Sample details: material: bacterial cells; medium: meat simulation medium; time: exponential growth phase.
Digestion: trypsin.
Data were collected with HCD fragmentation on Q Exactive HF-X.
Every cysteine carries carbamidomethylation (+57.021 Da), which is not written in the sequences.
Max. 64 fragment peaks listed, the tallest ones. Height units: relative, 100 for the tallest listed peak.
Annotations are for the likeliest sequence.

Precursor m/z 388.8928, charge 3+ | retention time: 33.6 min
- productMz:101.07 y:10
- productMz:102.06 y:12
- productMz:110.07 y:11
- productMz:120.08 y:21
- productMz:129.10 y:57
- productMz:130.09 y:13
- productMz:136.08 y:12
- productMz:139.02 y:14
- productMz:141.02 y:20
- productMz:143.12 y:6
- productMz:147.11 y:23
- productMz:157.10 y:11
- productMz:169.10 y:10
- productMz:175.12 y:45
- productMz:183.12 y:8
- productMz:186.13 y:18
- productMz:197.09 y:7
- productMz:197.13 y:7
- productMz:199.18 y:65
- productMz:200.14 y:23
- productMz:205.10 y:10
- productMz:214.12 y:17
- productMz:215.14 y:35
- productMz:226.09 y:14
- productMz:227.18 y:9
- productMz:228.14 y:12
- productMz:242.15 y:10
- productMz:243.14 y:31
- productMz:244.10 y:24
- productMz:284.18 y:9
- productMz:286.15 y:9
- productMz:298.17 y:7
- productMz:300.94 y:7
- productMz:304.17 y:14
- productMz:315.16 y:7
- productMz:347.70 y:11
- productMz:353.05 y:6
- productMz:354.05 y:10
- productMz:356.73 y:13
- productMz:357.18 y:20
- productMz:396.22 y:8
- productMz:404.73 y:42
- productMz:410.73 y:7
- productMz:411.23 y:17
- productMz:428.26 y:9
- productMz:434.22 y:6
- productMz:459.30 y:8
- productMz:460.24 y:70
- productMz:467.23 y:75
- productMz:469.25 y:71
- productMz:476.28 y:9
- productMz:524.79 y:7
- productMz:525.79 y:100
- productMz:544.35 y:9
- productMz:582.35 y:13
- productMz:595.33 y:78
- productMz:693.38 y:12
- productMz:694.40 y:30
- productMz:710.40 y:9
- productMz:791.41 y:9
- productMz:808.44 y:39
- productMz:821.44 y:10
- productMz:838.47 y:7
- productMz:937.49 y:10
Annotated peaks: 147.11 = y(1) +K, 284.18 = y(2) +H, 582.35 = y(5) +LGQ, 710.40 = y(6) +Q, 838.47 = y(7) +Q, 476.28 = y(8)++ +L, 214.12 = b(2) +VN, 129.10 = y(1)-H2O, 130.09 = y(1)-NH3, 693.38 = y(6)-NH3, 821.44 = y(7)-NH3, 411.23 = y(7)-NH3++, 524.79 = y(9)-NH3++, 197.09 = b(2)-NH3, 186.13 = a(2), 101.07 = Imm-Q, 110.07 = Imm-H
First choice: VNLQQLGQHK [99%]
Modified residues: none
Monoisotopic mass: 1163.6411 Da
Bonds covered: 6 of 9
Neutral mass: 1163.657 Da
Stretches of unproven order: V1-N2, L6-Q8
Probably mixed in: LLENVKYER, 3+, precursor 388.55. Ions: 175.12 = y(1), 227.18 = b(2), 304.17 = y(2), 467.23 = y(3), 595.33 = y(4), 694.40 = y(5), 808.44 = y(6)